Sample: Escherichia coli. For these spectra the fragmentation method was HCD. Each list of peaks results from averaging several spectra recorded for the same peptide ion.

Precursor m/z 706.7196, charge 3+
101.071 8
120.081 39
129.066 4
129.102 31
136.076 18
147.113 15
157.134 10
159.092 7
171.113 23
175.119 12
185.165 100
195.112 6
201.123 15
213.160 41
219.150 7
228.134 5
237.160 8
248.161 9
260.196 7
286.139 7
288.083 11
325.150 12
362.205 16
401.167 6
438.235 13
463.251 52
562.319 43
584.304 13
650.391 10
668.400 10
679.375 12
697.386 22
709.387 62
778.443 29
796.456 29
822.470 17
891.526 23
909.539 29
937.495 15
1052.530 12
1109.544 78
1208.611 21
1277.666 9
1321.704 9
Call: VLGDK[+43.0058]IQLVGDDLFVTNTK (prob. 0.95)
Formula: C94H156N24O31; Calculated mass: 2117.1368 Da; Matched intensity: 68%; Cleavages seen: 13 of 18; From protein: Enolase (eno, P0A6P9); Organism: Escherichia coli; Residues the ladder does not order: V1-L2, G3-Q7
Peaks accounted for: y1 +K (147.113); y2 +T (248.161); y3 +N (362.205); y4 +T (463.251); y5 +V (562.319); y6 +F (709.387); y7 +L (822.470); y8 +D (937.495); y9 +D (1052.530); y10 +G (1109.544); y11 +V (1208.611); y12 +L (1321.704); b2 +VL (213.160); y1-H2O (129.102); a2 (185.165); int LG (171.113); int VT (201.123); int LGD (286.139); int GDD (288.083); int GDDL (401.167); imm(Q) (101.071); imm(F) (120.081)